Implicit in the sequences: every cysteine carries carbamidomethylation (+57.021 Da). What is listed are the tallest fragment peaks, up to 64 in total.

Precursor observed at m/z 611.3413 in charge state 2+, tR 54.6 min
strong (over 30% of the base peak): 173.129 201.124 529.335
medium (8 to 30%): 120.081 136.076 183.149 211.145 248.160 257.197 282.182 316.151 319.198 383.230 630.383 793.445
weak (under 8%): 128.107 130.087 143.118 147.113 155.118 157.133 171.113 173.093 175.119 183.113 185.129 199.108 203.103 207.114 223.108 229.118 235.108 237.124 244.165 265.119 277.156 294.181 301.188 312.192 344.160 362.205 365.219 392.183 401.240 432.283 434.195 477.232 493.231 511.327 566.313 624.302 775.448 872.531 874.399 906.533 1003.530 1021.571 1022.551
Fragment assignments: {"147.113": "y1", "248.160": "y2", "319.198": "y3", "432.283": "y4", "529.335": "y5", "630.383": "y6", "793.445": "y7", "906.533": "y8", "201.124": "b2", "316.151": "b3", "130.087": "y1-NH3", "301.188": "y3-H2O", "511.327": "y5-H2O", "183.113": "b2-H2O", "173.129": "a2", "157.133": "int(LA-CO)", "171.113": "int(TP-CO)", "173.093": "int(AT)", "183.149": "int(PL-CO)", "185.129": "int(LA)", "199.108": "int(TP)", "211.145": "int(PL)", "229.118": "int(LD)", "237.124": "int(YT-CO)", "265.119": "int(YT)", "277.156": "int(LY)", "282.182": "int(PLA)", "294.181": "int(TPL-H2O)", "312.192": "int(TPL)", "383.230": "int(TPLA)", "392.183": "int(DLY)", "493.231": "int(DLYT)", "136.076": "immonium Y"}
Suggested sequence: SLDLYTPLATK 99%
Precursor mass error: +2.3 ppm
Matched intensity: 83%
Bonds covered: 9 of 10
From protein: Uncharacterized protein (FUT82_10540, A0A0B7GX27)
Order taken from the database: S1-L2
Likely also present: LSFSYFDNTK (2+, m/z 611.29): y3 362.205, y4 477.232, y5 624.302, y7 874.399

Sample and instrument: Sample details: material: cell pellet. Proteolysis: trypsin. Instrument used: Q Exactive.